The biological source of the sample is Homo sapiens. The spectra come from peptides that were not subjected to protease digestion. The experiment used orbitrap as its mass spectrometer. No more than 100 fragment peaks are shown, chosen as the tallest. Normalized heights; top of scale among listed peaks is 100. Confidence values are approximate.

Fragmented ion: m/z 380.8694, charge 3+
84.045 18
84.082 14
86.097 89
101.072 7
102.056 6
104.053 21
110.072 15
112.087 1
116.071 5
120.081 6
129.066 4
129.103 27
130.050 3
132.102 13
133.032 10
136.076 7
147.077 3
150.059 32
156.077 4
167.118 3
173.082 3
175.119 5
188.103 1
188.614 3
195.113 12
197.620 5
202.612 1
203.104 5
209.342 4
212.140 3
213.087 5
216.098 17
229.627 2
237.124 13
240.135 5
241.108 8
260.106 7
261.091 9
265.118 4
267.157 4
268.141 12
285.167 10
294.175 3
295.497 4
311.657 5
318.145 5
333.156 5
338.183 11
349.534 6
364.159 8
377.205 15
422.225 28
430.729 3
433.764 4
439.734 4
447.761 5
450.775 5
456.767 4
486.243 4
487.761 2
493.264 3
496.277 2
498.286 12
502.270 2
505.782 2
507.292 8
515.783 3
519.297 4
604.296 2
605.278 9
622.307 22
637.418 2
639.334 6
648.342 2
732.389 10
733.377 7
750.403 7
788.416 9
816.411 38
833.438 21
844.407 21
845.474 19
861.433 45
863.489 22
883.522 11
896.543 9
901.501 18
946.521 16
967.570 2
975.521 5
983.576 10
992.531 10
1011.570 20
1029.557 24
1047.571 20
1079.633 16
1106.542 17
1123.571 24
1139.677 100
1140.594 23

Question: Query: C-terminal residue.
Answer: Methionine (M).

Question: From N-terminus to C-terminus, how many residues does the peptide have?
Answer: It contains 9 residues.

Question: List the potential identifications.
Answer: QRHAEKIQM (very high)

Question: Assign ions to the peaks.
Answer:
- 150.059: y1 +M
- 519.297: y4 +KIQ
- 648.342: y5 +E
- 338.183: y8+++ +RHA
- 285.167: b2 +QR
- 422.225: b3 +H
- 493.264: b4 +A
- 622.307: b5 +E
- 311.657: b5++
- 750.403: b6 +K
- 863.489: b7 +I
- 496.277: b8++ +Q
- 260.106: y2-H2O
- 261.091: y2-NH3
- 502.270: y4-NH3
- 267.157: b2-H2O
- 268.141: b2-NH3
- 202.612: b3-H2O++
- 203.104: b3-NH3++
- 604.296: b5-H2O
- 605.278: b5-NH3
- 732.389: b6-H2O
- 733.377: b6-NH3
- 845.474: b7-H2O
- 487.761: b8-NH3++
- 101.072: a1
- 1140.594: prec
- 84.045: immonium E-H2O
- 84.082: immonium K-NH3
- 86.097: immonium L/I
- 102.056: immonium E
- 104.053: immonium M
- 110.072: immonium H
- 112.087: immonium R-NH3